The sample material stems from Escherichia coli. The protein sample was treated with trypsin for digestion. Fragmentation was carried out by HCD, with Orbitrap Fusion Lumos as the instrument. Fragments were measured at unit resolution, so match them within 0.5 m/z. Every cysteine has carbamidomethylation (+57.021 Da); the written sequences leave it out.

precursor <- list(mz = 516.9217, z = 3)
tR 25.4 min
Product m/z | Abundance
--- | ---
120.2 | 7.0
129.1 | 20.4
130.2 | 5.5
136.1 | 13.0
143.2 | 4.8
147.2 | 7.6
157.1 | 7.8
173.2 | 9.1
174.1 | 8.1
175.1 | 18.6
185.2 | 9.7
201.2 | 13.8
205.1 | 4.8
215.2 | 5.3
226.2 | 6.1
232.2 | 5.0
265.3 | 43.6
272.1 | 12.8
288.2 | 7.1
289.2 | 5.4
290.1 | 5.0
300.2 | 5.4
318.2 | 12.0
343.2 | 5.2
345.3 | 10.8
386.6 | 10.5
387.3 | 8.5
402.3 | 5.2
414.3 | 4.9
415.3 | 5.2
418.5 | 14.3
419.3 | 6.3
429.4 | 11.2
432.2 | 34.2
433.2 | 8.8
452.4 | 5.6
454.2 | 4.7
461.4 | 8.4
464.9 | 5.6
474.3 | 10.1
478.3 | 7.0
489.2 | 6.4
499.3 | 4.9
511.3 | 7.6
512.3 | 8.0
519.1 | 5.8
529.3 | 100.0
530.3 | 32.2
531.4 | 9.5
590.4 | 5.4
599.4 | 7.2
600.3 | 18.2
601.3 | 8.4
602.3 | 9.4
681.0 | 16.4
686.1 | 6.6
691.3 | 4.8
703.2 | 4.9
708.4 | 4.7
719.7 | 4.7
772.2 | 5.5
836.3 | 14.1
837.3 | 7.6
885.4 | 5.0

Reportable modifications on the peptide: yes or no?
Yes, it carries oxidation on M1.

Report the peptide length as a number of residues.
Peptide length = 14 residues.

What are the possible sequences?
M(+15.99)GICKDDLAPSLGR (99%)

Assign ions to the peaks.
  157.1 y1-H2O
  173.2 y3++
  175.1 y1
  205.1 b2
  215.2 y2-NH3
  232.2 y2
  265.3 y5++
  300.2 b3-H2O
  318.2 b3
  345.3 y3
  414.3 y4-H2O
  432.2 y4
  433.2 y4 13C
  478.3 b4
  512.3 y5-NH3
  529.3 y5
  530.3 y5 13C
  600.3 y6
  601.3 y6 13C
  836.3 b7
  837.3 b7 13C

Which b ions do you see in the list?
b2, b3, b4 and b7.

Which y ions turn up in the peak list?
y1, y2, y3, y4, y5 and y6.